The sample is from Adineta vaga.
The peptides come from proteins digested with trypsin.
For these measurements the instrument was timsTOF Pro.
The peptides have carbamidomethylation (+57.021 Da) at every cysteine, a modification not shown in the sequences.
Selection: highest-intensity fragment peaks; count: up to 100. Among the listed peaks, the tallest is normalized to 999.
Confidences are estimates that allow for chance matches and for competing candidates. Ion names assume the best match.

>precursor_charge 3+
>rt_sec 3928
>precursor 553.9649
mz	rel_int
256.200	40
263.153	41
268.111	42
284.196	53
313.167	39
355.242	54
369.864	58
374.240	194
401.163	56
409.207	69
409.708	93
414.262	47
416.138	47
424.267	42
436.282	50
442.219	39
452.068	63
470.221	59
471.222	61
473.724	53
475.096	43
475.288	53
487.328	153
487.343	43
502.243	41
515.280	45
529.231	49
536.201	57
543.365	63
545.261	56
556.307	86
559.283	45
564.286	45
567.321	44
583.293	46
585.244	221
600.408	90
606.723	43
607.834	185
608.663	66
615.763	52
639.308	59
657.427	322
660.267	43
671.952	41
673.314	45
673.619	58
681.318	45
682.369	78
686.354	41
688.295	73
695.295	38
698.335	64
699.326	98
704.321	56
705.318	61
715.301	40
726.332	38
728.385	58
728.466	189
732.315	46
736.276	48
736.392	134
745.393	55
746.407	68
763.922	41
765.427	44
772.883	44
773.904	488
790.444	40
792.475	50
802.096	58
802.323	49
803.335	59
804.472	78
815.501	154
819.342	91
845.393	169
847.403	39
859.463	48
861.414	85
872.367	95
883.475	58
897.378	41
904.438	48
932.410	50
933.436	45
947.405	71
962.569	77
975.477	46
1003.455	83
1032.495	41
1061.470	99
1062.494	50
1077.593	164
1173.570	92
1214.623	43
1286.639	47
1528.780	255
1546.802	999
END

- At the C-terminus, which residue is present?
  Residue: lysine (K).

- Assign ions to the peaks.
  1546.802 y15
773.904 y15^2
657.427 y7
1528.780 y15-H2O
374.240 y4
728.466 y8
607.834 y12^2
845.393 b7
1077.593 y11
815.501 y9
487.328 y5
736.392 y14-H2O^2
1173.570 b11
600.408 y6
1003.455 b9
962.569 y10
698.335 b6
745.393 y14^2
284.196 int GLI
1286.639 b12
583.293 b5
502.243 b9^2

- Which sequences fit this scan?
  {"IGQFHDFSAGLIIGGK": "very strong"}

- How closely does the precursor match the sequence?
  Referenced to the computed m/z of 553.9666, the error is -3.1 ppm.